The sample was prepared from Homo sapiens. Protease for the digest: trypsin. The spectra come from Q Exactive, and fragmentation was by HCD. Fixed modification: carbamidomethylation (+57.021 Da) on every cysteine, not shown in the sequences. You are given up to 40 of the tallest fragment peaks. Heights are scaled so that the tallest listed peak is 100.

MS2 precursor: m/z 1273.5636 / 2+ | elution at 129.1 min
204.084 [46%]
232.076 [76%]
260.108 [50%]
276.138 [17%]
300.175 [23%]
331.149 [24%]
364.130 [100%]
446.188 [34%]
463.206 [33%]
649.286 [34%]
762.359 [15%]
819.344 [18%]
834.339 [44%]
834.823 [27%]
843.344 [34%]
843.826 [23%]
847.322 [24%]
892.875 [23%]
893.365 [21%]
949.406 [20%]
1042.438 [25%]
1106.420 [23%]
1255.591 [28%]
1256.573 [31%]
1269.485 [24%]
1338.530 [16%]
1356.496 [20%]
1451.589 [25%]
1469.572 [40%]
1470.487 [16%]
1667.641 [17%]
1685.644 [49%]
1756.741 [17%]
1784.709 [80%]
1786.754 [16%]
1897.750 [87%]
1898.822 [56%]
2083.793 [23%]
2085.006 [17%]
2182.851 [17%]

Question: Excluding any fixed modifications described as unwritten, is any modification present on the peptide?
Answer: No modification to report.

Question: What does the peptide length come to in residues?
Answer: The peptide has 22 residues.

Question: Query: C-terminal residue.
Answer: Asparagine, symbol N.

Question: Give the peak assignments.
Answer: {"y3": 364.130, "y4": 463.206, "y5": 649.286, "y6": 762.359, "b2": 276.138, "b7": 847.322, "b10": 1106.420, "b11": 1269.485, "b12": 1356.496, "b13": 1469.572, "b15": 1685.644, "b15 2+": 843.344, "b16": 1784.709, "b16 2+": 892.875, "b17 2+": 949.406, "b18 2+": 1042.438, "b13-H2O": 1451.589, "b15-H2O": 1667.641, "b15-H2O 2+": 834.339, "b15-NH3 2+": 834.823, "a16": 1756.741, "internal CA": 232.076, "internal VC": 260.108, "internal WVC": 446.188}

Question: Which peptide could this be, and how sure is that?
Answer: FQDMMGHGSDYSLSEVLWVCAN (0.99)

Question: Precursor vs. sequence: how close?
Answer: The expected m/z is 1273.5429, making the error +16.3 ppm.